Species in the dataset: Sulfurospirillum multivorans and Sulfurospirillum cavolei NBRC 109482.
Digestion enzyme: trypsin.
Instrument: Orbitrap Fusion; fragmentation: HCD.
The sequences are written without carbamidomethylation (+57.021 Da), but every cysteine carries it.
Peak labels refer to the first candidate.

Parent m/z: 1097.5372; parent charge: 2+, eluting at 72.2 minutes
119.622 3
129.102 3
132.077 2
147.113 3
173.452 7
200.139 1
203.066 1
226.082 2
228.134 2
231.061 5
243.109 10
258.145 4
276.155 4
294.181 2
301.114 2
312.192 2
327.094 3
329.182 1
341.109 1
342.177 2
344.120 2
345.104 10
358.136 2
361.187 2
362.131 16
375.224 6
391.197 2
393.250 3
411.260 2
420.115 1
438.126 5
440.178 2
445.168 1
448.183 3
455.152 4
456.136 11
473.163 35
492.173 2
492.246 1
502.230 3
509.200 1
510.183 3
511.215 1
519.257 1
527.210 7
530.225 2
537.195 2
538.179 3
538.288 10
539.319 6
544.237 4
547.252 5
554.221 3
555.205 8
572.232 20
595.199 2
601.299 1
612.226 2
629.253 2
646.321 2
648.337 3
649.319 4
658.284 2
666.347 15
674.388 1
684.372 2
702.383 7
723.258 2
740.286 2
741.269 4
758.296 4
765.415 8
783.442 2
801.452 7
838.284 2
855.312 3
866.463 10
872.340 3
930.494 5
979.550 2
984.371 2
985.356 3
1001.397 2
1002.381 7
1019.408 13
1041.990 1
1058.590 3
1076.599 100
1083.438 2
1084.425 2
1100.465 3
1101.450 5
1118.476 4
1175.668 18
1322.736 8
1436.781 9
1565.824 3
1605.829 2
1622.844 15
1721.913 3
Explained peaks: 147.113 (y1), 276.155 (y2), 375.224 (y3), 538.288 (y4), 666.347 (y5), 765.415 (y6), 866.463 (y7), 979.550 (y8), 1076.599 (y9), 1175.668 (y10), 1322.736 (y11), 1436.781 (y12), 1565.824 (y13), 1622.844 (y14), 1721.913 (y15), 231.061 (b2), 345.104 (b3), 473.163 (b4), 572.232 (b5), 629.253 (b6), 758.296 (b7), 872.340 (b8), 1019.408 (b9), 1118.476 (b10), 129.102 (y1-H2O), 258.145 (y2-H2O), 648.337 (y5-H2O), 649.319 (y5-NH3), 1058.590 (y9-H2O), 1605.829 (y14-NH3), 327.094 (b3-H2O), 455.152 (b4-H2O), 456.136 (b4-NH3), 554.221 (b5-H2O), 555.205 (b5-NH3), 612.226 (b6-NH3), 740.286 (b7-H2O), 741.269 (b7-NH3), 855.312 (b8-NH3), 1001.397 (b9-H2O), 1002.381 (b9-NH3), 1100.465 (b10-H2O), 1101.450 (b10-NH3), 203.066 (a2), 445.168 (a4), 544.237 (a5), 200.139 (int(QV-CO)), 228.134 (int(QV)), 243.109 (int(NQ)), 294.181 (int(PLT-H2O)), 301.114 (int(GEN)), 312.192 (int(PLT)), 329.182 (int(TVQ)), 342.177 (int(NQV)), 358.136 (int(DNQ)), 361.187 (int(NFV)), 391.197 (int(VQY)), 411.260 (int(VPLT)), 448.183 (int(GENF)), 492.246 (int(TVQY)), 539.319 (int(PLTVQ)), 702.383 (int(PLTVQY))
Sequences that fit:
* DDNQVGENFVPLTVQYVEK (confidence 0.99)
PTMs: none | Chemical formula: C97H148N24O34 | Precursor error: +0.4 ppm | Intensity explained: 80% | Bond coverage: 17 of 18 | Protein match: Polyribonucleotide nucleotidyltransferase (pnp, A0AA86DXI2) | Measured neutral mass: 2193.060 Da